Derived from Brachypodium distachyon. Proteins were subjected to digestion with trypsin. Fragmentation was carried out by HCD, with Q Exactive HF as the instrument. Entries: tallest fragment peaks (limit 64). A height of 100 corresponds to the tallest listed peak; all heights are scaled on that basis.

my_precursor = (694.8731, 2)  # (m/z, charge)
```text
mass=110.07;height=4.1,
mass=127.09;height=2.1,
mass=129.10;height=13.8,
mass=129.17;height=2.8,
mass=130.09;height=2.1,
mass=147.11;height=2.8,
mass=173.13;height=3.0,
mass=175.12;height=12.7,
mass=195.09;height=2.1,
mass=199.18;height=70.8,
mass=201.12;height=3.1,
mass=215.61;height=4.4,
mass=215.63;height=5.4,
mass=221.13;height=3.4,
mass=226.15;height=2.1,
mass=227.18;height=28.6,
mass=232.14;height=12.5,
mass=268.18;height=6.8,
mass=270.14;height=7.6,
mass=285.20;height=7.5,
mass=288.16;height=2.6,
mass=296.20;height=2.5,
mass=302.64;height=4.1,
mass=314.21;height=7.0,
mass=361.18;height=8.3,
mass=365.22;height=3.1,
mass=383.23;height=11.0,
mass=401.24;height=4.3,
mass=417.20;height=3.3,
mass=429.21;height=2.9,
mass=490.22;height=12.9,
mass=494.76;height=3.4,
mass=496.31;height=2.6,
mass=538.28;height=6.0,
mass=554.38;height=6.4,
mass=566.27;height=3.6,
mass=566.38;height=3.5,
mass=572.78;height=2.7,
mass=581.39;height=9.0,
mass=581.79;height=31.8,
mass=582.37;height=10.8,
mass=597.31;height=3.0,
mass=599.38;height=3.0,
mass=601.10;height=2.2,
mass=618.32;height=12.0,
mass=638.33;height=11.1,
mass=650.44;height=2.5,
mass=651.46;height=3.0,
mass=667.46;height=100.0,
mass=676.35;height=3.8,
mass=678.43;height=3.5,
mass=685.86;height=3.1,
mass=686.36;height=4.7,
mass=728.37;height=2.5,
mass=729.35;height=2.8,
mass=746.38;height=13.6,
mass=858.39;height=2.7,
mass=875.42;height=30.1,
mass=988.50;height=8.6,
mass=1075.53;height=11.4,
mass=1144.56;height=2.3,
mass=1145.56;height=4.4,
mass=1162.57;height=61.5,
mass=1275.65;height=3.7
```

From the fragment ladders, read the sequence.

The 2+ precursor at m/z 694.8731 corresponds to a neutral mass of 1387.732 Da.

y series, reading in from the C-terminus, initial value water plus a proton (19.018):
y1 175.12: +156.10 = R
y2 232.14: +57.02 = G
y3 361.18: +129.04 = E
y4 490.22: +129.04 = E
y5 618.32: +128.10 = K
y6 746.38: +128.06 = Q
y7 875.42: +129.04 = E
y8 988.50: +113.08 = L/I
y9 1075.53: +87.03 = S
y10 1162.57: +87.04 = S
y11 1275.65: +113.08 = L/I
From: last y ion; to: whole peptide (MH+); difference: 113.09 = L/I

The b ions, taken from the N-terminus, build up from a proton (1.007):
b2 227.18: +226.17 = tentatively L/I + L/I
b3 314.21: +87.03 = S
b4 401.24: +87.03 = S

We match the spectrum to IISSIEQKEEGR, calculated mass 1387.731 Da. The ladders do not distinguish L from I.

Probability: 99%
Ions assigned: 199.18 = a2, 1162.57 = y10, 581.79 = y10 2+, 875.42 = y7, 227.18 = b2, 746.38 = y6, 490.22 = y4, 175.12 = y1, 232.14 = y2, 618.32 = y5, 1075.53 = y9, 638.33 = y11 2+, 383.23 = b4-H2O, 988.50 = y8, 361.18 = y3, 270.14 = int. ISS-H2O, 314.21 = b3, 538.28 = y9 2+, 686.36 = parent-NH3 2+, 401.24 = b4, 1275.65 = y11, 494.76 = y8 2+, 417.20 = int. SSIE, 201.12 = int. IS, 173.13 = int. IS-CO, 429.21 = y7-H2O 2+, 729.35 = y6-NH3, 858.39 = y7-NH3, 572.78 = y10-H2O 2+, 496.31 = b5-H2O, 288.16 = int. ISS, 728.37 = y6-H2O, 296.20 = b3-H2O, 1144.56 = y10-H2O